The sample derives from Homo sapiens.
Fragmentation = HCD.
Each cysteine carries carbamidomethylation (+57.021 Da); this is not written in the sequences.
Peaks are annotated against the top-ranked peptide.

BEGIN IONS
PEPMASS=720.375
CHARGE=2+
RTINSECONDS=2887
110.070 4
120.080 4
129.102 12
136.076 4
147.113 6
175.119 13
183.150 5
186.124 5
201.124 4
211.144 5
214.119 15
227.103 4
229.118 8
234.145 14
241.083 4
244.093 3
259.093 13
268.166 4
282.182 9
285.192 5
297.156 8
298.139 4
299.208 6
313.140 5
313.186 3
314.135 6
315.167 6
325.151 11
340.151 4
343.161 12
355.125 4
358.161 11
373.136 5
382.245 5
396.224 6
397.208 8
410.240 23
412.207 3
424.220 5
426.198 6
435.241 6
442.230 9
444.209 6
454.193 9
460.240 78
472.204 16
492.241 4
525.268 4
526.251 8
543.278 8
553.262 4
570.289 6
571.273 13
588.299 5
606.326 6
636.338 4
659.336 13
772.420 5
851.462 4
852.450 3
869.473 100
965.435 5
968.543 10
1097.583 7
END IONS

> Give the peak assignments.
147.113: y1 +K, 234.145: y2 +S, 460.240: y4 +PE, 588.299: y5 +Q, 659.336: y6 +A, 772.420: y7 +L, 869.473: y8 +P, 435.241: y8(2+), 968.543: y9 +V, 1097.583: y10 +E, 214.119: b3 +GGV, 343.161: b4 +E, 472.204: b5 +E, 571.273: b6 +V, 852.450: b9 +PLA, 129.102: y1-H2O, 442.230: y4-H2O, 570.289: y5-H2O, 851.462: y8-H2O, 325.151: b4-H2O, 454.193: b5-H2O, 553.262: b6-H2O, 186.124: a3, 315.167: a4, 444.209: a5, 543.278: a6, 183.150: PL-CO internal, 201.124: VE-CO internal, 211.144: PL internal, 227.103: PE internal, 229.118: VE internal, 241.083: EE-H2O internal, 259.093: EE internal, 282.182: PLA internal, 297.156: AQP internal, 313.186: LAQ internal, 314.135: PES internal, 340.151: VEE-H2O internal, 358.161: VEE internal, 410.240: PLAQ internal, 426.198: AQPE internal, 636.338: PLAQPE internal

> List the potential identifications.
* GGVEEVPLAQPESK (prob. 0.99)

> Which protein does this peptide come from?
Collagen alpha-3(VI) chain (COL6A3, P12111), residues 822 to 835.

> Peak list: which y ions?
y1, y2, y4, y5, y6, y7, y8, y9 and y10.

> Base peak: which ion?
m/z: 869.473 | Ion: y8 | Description: the last 8 residues (PLAQPESK), charge 1+

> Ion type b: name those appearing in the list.
b3, b4, b5, b6 and b9.